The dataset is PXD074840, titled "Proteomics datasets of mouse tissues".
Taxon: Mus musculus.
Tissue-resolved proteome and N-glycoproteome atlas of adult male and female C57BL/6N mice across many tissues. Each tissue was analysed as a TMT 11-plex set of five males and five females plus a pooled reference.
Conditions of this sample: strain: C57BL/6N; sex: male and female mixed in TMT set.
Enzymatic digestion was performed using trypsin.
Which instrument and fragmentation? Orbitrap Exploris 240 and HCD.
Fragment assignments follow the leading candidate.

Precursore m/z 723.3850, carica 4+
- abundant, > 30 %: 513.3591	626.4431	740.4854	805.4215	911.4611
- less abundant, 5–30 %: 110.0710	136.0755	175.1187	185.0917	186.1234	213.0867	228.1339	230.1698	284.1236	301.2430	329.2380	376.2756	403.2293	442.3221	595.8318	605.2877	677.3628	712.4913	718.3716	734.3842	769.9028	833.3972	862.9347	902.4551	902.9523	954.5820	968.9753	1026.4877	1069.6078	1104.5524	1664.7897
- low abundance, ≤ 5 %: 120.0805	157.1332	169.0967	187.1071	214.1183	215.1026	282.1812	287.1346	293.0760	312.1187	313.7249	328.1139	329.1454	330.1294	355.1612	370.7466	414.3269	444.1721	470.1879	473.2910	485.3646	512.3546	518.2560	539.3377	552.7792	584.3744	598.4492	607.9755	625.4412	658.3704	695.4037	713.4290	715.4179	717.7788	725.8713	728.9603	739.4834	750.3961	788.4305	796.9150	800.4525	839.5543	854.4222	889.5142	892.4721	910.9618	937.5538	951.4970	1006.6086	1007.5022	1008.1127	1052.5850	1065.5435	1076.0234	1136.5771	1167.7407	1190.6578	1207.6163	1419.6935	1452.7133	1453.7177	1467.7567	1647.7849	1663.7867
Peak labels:
| m/z | ion |
|---|---|
| 136.0755 | immonium Y |
| 175.1187 | y1 |
| 185.0917 | internal DP-CO |
| 186.1234 | internal NV-CO |
| 187.1071 | internal VD-CO |
| 213.0867 | internal DP |
| 214.1183 | internal NV |
| 215.1026 | internal VD |
| 228.1339 | internal IN |
| 230.1698 | cleaved tag |
| 284.1236 | internal PDA |
| 287.1346 | y2-NH3 |
| 301.2430 | a1 |
| 328.1139 | internal DDP |
| 329.1454 | internal NVD |
| 329.2380 | b1 |
| 330.1294 | internal VDD |
| 355.1612 | internal PDAA |
| 403.2293 | y3 |
| 414.3269 | a2 |
| 442.3221 | b2 |
| 444.1721 | internal NVDD |
| 473.2910 | internal K(+229.16)D |
| 485.3646 | a3 |
| 513.3591 | b3 |
| 518.2560 | y4 |
| 595.8318 | y8++ |
| 598.4492 | a4 |
| 605.2877 | y5 |
| 607.9755 | y14+++ |
| 626.4431 | b4 |
| 677.3628 | y9++ |
| 712.4913 | a5 |
| 718.3716 | y6 |
| 725.8713 | y10-NH3++ |
| 734.3842 | y10++ |
| 740.4854 | b5 |
| 750.3961 | internal NYK(+229.16)D |
| 769.9028 | y11++ |
| 796.9150 | y12-NH3++ |
| 805.4215 | y12++ |
| 833.3972 | y7 |
| 839.5543 | b6 |
| 854.4222 | y13-NH3++ |
| 862.9347 | y13++ |
| 902.4551 | y14-H2O++ |
| 902.9523 | y14-NH3++ |
| 911.4611 | y14++ |
| 937.5538 | b7-NH3 |
| 954.5820 | b7 |
| 968.9753 | y15++ |
| 1026.4877 | y16++ |
| 1052.5850 | b8-NH3 |
| 1069.6078 | b8 |
| 1076.0234 | y17++ |
| 1190.6578 | y8 |
| 1467.7567 | y10 |
Proposed peptide: (+229.16)-VIAINVDDPDAANYK(+229.16)DISDVER
Confidence in the match: 99%
Next best: n/a
Modified residues: a TMT 6/10/11-plex tag on the N-terminus and a TMT 6/10/11-plex tag on K15 | Chemical formula: C120[13C]8H206N30[15N]2O43 | Calculated monoisotopic mass: 2889.5126 Da | Precursor mass error: -0.6 ppm | Intensity explained: 86% | Backbone bonds with an ion: 20 of 21 | Protein: Inorganic pyrophosphatase (Ppa1, Q9D819) | Protein positions: 156-177 | Protein's organism: Mus musculus | Precursor neutral mass: 2889.511 Da | Residues the ladder does not order: V20-E21